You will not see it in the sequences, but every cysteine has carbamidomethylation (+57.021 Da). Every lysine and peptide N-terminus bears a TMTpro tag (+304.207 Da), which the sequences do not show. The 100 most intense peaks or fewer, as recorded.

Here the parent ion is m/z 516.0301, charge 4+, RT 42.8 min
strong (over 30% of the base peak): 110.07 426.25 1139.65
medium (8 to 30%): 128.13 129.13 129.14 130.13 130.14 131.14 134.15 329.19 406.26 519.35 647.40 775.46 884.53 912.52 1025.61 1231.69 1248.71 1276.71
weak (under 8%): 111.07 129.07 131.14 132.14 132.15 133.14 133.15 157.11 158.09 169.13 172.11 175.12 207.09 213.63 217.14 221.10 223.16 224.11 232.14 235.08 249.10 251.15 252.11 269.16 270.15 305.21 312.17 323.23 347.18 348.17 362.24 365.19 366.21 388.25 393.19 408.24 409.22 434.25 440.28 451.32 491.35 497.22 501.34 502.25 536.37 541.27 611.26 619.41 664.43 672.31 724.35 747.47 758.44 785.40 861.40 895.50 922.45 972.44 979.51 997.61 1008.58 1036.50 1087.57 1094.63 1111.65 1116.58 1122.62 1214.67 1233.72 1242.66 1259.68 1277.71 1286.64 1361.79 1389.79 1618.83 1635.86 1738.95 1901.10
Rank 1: TLQQHINHIMDPPGR
P(correct): 0.99
Chemical formula: C83[13C]7H146N26[15N]2O25S | Precursor mass error: +0.1 ppm | Bonds covered: 14 of 14 | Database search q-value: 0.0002 | Precursor neutral mass: 2060.091 Da
Peak labels: 110.07 [immonium H], 111.07 [immonium H M+1], 128.13 [tag reporter], 129.13 [tag reporter], 129.14 [tag reporter], 130.13 [tag reporter], 130.14 [tag reporter], 131.14 [tag reporter], 131.14 [tag reporter], 132.14 [tag reporter], 132.15 [tag reporter], 133.14 [tag reporter], 133.15 [tag reporter], 134.15 [tag reporter], 157.11 [y1-H2O], 158.09 [y1-NH3], 175.12 [y1], 213.63 [y4^2], 223.16 [internal HI-CO], 224.11 [internal NH-CO], 232.14 [y2], 251.15 [internal HI], 252.11 [internal NH], 305.21 [intact tag], 312.17 [y3-NH3], 329.19 [y3], 365.19 [internal HIN], 406.26 [b1], 408.24 [y4-H2O], 409.22 [y4-NH3], 426.25 [y4], 491.35 [a2], 497.22 [internal HIMD], 501.34 [b2-H2O], 502.25 [internal HINH], 519.35 [b2], 541.27 [y5], 619.41 [a3], 647.40 [b3], 672.31 [y6], 747.47 [a4], 758.44 [b4-NH3], 775.46 [b4], 785.40 [y7], 884.53 [a5], 895.50 [b5-NH3], 912.52 [b5], 922.45 [y8], 997.61 [a6], 1008.58 [b6-NH3], 1025.61 [b6], 1036.50 [y9], 1111.65 [a7], 1122.62 [b7-NH3], 1139.65 [b7], 1248.71 [a8], 1259.68 [b8-NH3], 1276.71 [b8], 1277.71 [b8 M+1], 1286.64 [y11], 1361.79 [a9], 1389.79 [b9], 1618.83 [b11-NH3], 1635.86 [b11]

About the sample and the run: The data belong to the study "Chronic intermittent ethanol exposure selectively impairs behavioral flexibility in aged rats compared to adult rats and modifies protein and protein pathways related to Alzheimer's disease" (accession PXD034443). In terms of species, the sample is from Rattus norvegicus. Sample details: material: hippocampus; time: aged (70 weeks old at start); tmt mix: ethanol gavage and water gavage rats; fraction: 7. Protein digestion was performed with trypsin. The mass spectrometer used for acquisition was Q Exactive HF.